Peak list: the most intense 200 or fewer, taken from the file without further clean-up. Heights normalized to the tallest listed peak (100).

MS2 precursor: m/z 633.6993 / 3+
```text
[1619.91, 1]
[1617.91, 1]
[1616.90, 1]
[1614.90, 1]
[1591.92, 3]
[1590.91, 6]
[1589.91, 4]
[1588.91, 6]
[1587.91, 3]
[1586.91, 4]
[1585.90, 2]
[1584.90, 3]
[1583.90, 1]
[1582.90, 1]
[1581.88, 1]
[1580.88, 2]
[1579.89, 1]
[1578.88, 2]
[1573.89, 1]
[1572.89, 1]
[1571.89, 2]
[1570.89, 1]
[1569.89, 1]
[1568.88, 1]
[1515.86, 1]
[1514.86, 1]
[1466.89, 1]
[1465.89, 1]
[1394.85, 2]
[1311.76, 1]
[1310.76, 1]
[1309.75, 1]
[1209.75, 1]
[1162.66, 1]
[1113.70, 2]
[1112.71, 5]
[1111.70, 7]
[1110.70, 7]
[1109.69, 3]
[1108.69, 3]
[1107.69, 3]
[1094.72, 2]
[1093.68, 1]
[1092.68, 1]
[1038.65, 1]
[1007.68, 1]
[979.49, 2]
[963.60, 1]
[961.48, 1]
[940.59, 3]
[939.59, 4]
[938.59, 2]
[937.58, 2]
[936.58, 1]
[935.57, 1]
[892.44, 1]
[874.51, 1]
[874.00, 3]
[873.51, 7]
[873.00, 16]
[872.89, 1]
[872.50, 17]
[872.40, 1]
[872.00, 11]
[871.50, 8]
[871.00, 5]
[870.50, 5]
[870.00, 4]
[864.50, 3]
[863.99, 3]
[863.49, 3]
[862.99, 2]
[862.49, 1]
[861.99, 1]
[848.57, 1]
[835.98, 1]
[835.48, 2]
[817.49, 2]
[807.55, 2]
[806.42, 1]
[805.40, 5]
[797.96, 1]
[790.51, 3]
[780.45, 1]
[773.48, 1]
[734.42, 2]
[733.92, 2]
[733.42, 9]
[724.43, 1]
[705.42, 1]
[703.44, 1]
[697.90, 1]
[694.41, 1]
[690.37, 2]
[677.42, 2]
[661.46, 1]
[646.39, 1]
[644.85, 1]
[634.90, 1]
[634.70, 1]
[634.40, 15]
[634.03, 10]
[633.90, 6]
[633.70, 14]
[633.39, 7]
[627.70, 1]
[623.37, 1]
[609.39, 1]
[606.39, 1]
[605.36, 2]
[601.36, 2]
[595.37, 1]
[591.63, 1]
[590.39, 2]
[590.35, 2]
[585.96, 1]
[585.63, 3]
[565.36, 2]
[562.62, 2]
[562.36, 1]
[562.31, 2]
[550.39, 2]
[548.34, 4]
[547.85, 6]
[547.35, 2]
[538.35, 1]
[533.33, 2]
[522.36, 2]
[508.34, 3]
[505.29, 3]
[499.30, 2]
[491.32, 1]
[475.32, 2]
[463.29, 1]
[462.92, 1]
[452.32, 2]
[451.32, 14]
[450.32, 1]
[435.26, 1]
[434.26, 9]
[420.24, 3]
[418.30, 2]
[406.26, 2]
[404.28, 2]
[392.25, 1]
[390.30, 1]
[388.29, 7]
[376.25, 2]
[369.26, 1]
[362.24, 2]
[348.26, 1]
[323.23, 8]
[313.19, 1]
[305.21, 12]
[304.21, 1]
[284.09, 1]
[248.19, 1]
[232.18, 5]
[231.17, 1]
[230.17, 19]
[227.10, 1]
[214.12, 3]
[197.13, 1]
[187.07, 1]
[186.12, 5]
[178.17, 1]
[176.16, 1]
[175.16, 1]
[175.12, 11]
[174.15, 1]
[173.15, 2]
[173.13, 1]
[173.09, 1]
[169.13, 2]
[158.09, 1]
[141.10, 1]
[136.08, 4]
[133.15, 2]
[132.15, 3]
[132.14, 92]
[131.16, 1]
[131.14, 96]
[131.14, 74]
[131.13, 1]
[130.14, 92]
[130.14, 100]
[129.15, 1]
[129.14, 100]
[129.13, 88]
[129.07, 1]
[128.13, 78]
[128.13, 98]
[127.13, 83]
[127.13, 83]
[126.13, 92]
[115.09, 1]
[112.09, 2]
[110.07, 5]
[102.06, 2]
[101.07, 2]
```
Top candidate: (+304.21)-EAGQDSSISLK(+304.21)R
Match probability: 99%
Mods: a TMTpro tag on the N-terminus and a TMTpro tag on K11; Elemental formula: C68[13C]14H141N19[15N]4O27; Error: +2.2 ppm; Share of listed intensity explained: 75%; Cleavages seen: 8 of 11; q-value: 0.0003; Residues whose order the peaks leave open: S7-L10
Explained peaks: Imm-Q (101.07) | Imm-E (102.06) | Imm-R-NH3 (112.09) | reporter ion (126.13) | reporter ion (127.13) | reporter ion (127.13) | reporter ion (128.13) | reporter ion (128.13) | reporter ion (129.13) | reporter ion (129.14) | reporter ion (130.14) | reporter ion (130.14) | reporter ion (131.13) | reporter ion (131.14) | reporter ion (131.14) | reporter ion (132.14) | reporter ion (132.15) | reporter ion (133.15) | y1-NH3 (158.09) | y1 (175.12) | y2++ (304.21) | whole tag (305.21) | a1 (406.26) | b1 (434.26) | b1 M+1 (435.26) | b2 (505.29) | y7++ (547.85) | b3 (562.31) | y2-NH3 (590.39) | y8++ (605.36) | p-H2O+++ (627.70) | p+++ (633.70) | p+++ M+1 (634.03) | b4 (690.37) | y10++ (697.90) | y11++ (733.42) | y11++ M+1 (733.92) | y11++ M+2 (734.42) | y4-NH3 (790.51) | b5 (805.40) | b11++ (862.99) | b11++ M+1 (863.49) | b11++ M+2 (863.99) | b11++ M+3 (864.50) | b6 (892.44)

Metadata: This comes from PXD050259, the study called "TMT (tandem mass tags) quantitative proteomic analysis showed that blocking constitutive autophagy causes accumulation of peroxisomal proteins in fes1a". The sample under study is from Arabidopsis thaliana. Recorded for this sample: material: seedlings; medium: MS solid medium. Peptides were produced with trypsin as the protease. Fragmentation: HCD; instrument: Q Exactive HF.